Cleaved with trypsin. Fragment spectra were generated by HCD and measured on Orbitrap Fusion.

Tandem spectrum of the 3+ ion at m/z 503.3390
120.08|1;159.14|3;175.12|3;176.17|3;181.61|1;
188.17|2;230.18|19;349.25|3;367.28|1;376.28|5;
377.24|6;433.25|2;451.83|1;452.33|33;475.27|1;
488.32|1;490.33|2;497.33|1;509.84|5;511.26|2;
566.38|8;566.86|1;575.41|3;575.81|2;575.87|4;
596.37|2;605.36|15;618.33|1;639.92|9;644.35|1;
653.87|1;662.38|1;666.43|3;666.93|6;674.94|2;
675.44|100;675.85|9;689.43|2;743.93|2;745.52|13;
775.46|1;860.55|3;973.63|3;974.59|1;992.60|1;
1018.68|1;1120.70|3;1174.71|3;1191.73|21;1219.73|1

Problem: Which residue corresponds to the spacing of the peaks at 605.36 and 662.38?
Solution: Subtraction gives 57.02, which matches the residue mass of glycine (G) (57.02).

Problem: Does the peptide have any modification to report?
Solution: Yes. On the peptide: a TMT 6/10/11-plex tag on the N-terminus, deamidation on N3, a TMT 6/10/11-plex tag on K6 and a TMT 6/10/11-plex tag on K7.

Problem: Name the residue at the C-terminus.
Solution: Lysine, K.

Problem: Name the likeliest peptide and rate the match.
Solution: {"[+229.1629]-FIN[+0.9840]GLK[+229.1629]K[+229.1629]": "almost certain, 99%"}

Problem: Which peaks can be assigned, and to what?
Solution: [(376.28, "y1"), (367.28, "y2²⁺"), (452.33, "y4²⁺"), (1018.68, "y5"), (509.84, "y5²⁺"), (566.38, "y6²⁺"), (377.24, "b1"), (490.33, "b2"), (605.36, "b3"), (662.38, "b4"), (775.46, "b5"), (566.86, "b6²⁺"), (349.25, "a1"), (497.33, "prec-H2O³⁺"), (120.08, "imm F")]

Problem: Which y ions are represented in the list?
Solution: y1, y2, y4, y5 and y6.

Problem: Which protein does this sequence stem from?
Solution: Large ribosomal subunit protein bL20 (rplT, P0A7L5), residues 79 to 85.

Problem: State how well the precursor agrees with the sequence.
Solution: Error in ppm: +13.9 (calculated m/z 503.3320).

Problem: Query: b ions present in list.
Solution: b1, b2, b3, b4, b5 and b6.